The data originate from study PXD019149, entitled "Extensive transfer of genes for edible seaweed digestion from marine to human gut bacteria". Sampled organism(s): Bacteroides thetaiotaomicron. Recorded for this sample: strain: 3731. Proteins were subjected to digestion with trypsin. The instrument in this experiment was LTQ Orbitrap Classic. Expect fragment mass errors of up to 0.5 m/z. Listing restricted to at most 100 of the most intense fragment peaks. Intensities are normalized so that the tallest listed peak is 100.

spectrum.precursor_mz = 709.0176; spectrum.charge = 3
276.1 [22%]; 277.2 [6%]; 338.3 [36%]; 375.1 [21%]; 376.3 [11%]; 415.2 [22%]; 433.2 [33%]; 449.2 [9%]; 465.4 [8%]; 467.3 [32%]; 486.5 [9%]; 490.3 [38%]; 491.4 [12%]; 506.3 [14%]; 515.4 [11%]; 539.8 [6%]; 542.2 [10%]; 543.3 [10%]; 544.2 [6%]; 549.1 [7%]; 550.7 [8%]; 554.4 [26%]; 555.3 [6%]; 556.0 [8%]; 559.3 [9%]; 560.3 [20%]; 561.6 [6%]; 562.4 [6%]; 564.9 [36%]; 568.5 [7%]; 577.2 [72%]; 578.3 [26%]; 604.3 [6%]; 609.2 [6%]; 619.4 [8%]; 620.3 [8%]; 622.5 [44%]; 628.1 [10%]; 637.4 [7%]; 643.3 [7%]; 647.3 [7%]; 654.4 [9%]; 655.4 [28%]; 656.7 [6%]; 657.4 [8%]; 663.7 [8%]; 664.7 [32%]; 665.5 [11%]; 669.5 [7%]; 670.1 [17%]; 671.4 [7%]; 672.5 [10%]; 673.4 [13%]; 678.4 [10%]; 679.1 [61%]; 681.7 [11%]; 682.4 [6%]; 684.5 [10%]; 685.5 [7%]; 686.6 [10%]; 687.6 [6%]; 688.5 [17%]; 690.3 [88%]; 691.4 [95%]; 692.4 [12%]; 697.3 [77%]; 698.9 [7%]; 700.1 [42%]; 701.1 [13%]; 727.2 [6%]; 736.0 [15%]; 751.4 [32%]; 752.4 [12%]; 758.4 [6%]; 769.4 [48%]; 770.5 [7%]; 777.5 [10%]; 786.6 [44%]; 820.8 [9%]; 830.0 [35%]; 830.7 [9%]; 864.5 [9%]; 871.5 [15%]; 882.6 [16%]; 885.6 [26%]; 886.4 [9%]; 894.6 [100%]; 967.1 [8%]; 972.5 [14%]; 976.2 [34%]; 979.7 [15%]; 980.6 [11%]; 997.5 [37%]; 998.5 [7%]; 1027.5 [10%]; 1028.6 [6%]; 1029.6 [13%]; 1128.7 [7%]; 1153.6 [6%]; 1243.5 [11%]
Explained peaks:
mz,ion
338.3,y2
467.3,y3
506.3,b11-H2O(2+)
515.4,b11(2+)
554.4,y4
555.3,y4 isotope
556.0,b12-H2O(2+)
564.9,b12(2+)
568.5,y10-H2O(2+)
577.2,y10(2+)
622.5,b13(2+)
628.1,y11(2+)
637.4,y5-H2O
655.4,y5
657.4,b7
670.1,b14-H2O(2+)
679.1,b14(2+)
684.5,y12(2+)
736.0,b15(2+)
751.4,y6-H2O
758.4,b8
769.4,y6
770.5,y6 isotope
777.5,b16-H2O(2+)
786.6,b16(2+)
830.0,b17(2+)
864.5,y7-H2O
871.5,b9
882.6,y7
885.6,b18-H2O(2+)
894.6,b18(2+)
967.1,b19-H2O(2+)
972.5,b10
976.2,b19(2+)
997.5,y8
998.5,y8 isotope
1029.6,b11
1128.7,b12
1153.6,y10
Potential peptides:
* DAAGKDVTLTGVDINTSEYR: 0.99
Formula: C89H145N25O35 | Error: -1.2 ppm | Bonds covered: 13 of 19 | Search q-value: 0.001 | Observed mass: 2124.031 Da